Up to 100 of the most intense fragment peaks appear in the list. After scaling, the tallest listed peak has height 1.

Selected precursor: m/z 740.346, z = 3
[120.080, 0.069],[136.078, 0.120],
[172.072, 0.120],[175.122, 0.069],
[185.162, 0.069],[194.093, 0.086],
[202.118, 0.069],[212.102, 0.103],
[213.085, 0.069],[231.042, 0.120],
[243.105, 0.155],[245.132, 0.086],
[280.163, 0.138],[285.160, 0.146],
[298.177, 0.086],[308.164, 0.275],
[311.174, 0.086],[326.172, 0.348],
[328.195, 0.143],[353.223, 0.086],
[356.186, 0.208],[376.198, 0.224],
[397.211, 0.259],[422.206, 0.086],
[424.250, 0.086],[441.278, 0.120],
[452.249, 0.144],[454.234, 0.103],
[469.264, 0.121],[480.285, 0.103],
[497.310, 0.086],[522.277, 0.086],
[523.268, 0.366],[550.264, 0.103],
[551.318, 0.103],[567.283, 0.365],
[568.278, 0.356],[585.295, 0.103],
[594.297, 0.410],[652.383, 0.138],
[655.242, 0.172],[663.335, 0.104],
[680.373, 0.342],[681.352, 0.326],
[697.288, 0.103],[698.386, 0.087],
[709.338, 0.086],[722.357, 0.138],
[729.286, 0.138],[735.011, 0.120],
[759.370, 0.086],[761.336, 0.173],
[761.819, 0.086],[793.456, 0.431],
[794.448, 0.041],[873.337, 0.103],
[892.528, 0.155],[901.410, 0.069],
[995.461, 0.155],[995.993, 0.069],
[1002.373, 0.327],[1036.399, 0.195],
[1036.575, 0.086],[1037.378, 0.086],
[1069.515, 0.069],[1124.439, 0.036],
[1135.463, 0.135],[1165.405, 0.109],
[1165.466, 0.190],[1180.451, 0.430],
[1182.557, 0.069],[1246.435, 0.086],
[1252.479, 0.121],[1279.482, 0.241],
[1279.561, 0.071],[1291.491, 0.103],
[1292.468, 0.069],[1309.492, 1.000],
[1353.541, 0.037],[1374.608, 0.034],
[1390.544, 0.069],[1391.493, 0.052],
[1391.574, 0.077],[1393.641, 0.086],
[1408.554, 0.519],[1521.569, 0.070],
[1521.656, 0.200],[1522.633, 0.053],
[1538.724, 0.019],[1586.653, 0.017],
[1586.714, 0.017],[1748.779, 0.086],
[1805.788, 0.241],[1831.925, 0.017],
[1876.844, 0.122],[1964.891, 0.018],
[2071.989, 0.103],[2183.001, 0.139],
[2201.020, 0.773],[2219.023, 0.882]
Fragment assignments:
m/z 175.122: y1 +R
m/z 376.198: y3 +SN
m/z 523.268: y4 +F
m/z 594.297: y5 +A
m/z 1002.373: y6 +C(gsh)
m/z 1252.479: y8 +SY
m/z 1309.492: y9 +G
m/z 655.242: y9 2+
m/z 1408.554: y10 +V
m/z 1521.656: y11 +L
m/z 761.336: y11 2+
m/z 1748.779: y13 +NI
m/z 1805.788: y14 +G
m/z 1876.844: y15 +A
m/z 995.461: y16 2+ +I
m/z 585.295: b6
m/z 698.386: b7 +I
m/z 1291.491: y9-H2O
m/z 1292.468: y9-NH3
m/z 1390.544: y10-H2O
m/z 212.102: b2-H2O
m/z 213.085: b2-NH3
m/z 326.172: b3-NH3
m/z 397.211: b4-NH3
m/z 454.234: b5-NH3
m/z 567.283: b6-H2O
m/z 568.278: b6-NH3
m/z 680.373: b7-H2O
m/z 681.352: b7-NH3
m/z 793.456: b8-H2O
m/z 794.448: b8-NH3
m/z 892.528: b9-H2O
m/z 1036.575: b11-H2O
m/z 202.118: a2
m/z 2219.023: parent
m/z 172.072: GN internal
m/z 120.080: immonium F
m/z 136.078: immonium Y
Sequence: QTIAGNILVGSYC(gsh)AFSNR
Est. probability: 0.90
Competing matches: nothing close
Share of listed intensity explained: 55%; Bonds covered: 14 of 17; Neutral mass: 2218.016 Da; Stretches of unproven order: Q1-T2, S11-Y12, S16-N17

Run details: Experimental condition: organism: Hordeum vulgare; strain: Golden Promise; material: embryo; extract: phosphopeptide enrichment (HAMMOC, titania). Digestion enzyme: trypsin. The data come from TripleTOF 5600.